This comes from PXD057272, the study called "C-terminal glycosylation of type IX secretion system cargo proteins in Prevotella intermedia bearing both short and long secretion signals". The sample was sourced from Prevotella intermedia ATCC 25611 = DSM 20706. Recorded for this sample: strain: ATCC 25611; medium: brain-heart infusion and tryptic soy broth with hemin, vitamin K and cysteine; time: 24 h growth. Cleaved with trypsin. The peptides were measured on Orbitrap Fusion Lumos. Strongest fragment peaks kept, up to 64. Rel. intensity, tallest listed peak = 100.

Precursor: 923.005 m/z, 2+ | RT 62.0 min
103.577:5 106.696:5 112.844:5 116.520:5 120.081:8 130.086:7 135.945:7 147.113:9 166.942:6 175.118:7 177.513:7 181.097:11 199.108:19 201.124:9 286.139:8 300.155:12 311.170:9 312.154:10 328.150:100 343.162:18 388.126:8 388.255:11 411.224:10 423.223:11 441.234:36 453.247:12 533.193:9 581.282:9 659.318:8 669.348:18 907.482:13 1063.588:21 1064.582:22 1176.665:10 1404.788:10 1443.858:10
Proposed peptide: [Acetyl]-VGEILDLGVEYNIIQK
Conf.: 90%
Mods: acetylation on the N-terminus
Formula: C84H137N19O27
Matched intensity: 66%
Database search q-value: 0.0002
Neutral mass: 1843.995 Da
Residues the ladder does not order: V1-G2, L5-D6, G8-V9, E10-I13, I14-Q15
Matched peaks: 147.113 is y1, 388.255 is y3, 907.482 is y7, 1063.588 is y9, 1176.665 is y10, 1404.788 is y12, 199.108 is b2, 328.150 is b3, 441.234 is b4, 669.348 is b6, 130.086 is y1-17, 181.097 is b2-18, 423.223 is b4-18, 300.155 is a3, 286.139 is int DLG, 1064.582 is y9 iso1